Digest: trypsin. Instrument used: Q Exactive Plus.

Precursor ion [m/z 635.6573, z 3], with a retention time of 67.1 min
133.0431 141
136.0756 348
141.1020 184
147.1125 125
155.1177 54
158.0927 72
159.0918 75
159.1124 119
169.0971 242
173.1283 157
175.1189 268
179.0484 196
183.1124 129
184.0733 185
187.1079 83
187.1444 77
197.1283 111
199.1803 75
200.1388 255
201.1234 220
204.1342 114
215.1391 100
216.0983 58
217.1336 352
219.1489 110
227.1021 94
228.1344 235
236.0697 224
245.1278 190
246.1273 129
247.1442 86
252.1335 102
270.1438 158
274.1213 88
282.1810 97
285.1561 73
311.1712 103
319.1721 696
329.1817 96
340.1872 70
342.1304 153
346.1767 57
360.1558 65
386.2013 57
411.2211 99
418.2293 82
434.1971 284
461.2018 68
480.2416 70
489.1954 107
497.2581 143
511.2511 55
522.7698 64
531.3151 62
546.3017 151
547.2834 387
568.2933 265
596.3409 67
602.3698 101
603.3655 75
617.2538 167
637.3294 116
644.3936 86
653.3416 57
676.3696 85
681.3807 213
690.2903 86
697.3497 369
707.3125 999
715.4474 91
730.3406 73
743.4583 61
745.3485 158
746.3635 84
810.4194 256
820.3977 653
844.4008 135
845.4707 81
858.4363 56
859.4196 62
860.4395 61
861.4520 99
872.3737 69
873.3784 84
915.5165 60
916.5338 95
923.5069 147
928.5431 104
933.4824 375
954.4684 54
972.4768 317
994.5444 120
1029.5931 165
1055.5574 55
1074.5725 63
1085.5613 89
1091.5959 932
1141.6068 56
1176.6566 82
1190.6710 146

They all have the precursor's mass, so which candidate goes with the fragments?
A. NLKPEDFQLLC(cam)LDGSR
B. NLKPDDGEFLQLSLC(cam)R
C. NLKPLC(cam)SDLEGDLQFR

A: NLKPEDFQLLC(cam)LDGSR.

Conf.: almost certain, 99%
Assignments: 707.3125 (y6), 319.1721 (y3), 820.3977 (y7), 547.2834 (y5), 933.4824 (y8), 697.3497 (b6), 972.4768 (b8), 434.1971 (y4), 175.1189 (y1), 200.1388 (a2), 228.1344 (b2), 617.2538 (internal PEDFQ), 342.1304 (internal PED), 133.0431 (imm C(cam)), 489.1954 (internal PEDF), 1085.5613 (b9), 690.2903 (y6-NH3), 730.3406 (internal PEDFQL), 158.0927 (y1-NH3), 954.4684 (b8-H2O)
Likely also present: ISSVQSIVPALEIANAHR, charge 3, m/z 635.69; its peaks: 201.1234 (b2), 497.2581 (y4), 568.2933 (y5), 681.3807 (y6), 810.4194 (y7), 923.5069 (y8), 994.5444 (y9), 1091.5959 (y10)